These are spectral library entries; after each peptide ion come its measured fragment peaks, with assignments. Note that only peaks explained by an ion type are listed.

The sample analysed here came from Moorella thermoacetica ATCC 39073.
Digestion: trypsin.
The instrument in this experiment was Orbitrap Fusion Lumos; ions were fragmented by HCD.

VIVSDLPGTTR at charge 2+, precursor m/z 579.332
175.119 [100] y_1
185.165 [668] a_2
187.108 [43] internal VS
213.160 [469] b_2
284.124 [37] internal VSD-H2O
302.134 [73] internal VSD
415.219 [55] internal IVSD
531.289 [495] y_5
644.373 [391] y_6
759.400 [169] y_7
846.431 [621] y_8
927.493 [56] y_9-H2O
928.497 [58] y_9-H2O 13C
945.501 [999] y_9
Confidence: high

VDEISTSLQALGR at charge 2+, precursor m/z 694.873
175.119 [408] y_1
215.103 [299] b_2
344.145 [337] b_3
345.225 [283] y_3
744.439 [228] y_7
845.488 [293] y_8
932.516 [999] y_9
1045.599 [227] y_10
Confidence: high

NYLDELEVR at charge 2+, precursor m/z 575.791
136.076 [319] Imm-Y
158.093 [82] y_1-NH3
175.119 [863] y_1
250.119 [843] a_2
261.089 [105] b_2-NH3
274.188 [143] y_2
278.114 [194] b_2
391.199 [102] b_3
516.315 [155] y_4
645.358 [296] y_5
760.385 [863] y_6
873.469 [999] y_7
Confidence: high

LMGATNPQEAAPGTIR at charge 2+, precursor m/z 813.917
175.119 [54] y_1
212.104 [24] internal NP
216.098 [24] internal TN
217.137 [91] a_2
226.119 [70] internal PQ
230.113 [18] internal GAT
245.132 [52] b_2
260.106 [29] internal MGA
302.154 [106] b_3
344.156 [17] internal GATN
345.196 [28] a_4
355.161 [56] internal PQE
361.153 [22] internal MGAT
373.190 [28] b_4
456.227 [21] b_5-H2O
497.236 [24] internal PQEAA
511.769 [23] y_10-NH3(2+)
520.280 [122] y_10(2+)
526.301 [51] y_5-NH3
543.326 [308] y_5
571.251 [28] b_6-NH3
588.283 [23] b_6
614.363 [145] y_6
685.400 [185] y_7
796.426 [26] y_8-H2O
925.469 [31] y_9-NH3
942.503 [84] y_9
1021.544 [21] y_10-H2O
1022.527 [23] y_10-NH3
1039.553 [999] y_10
1136.573 [17] y_11-NH3
1153.597 [189] y_11
1254.646 [160] y_12
1382.699 [108] y_14
Confidence: high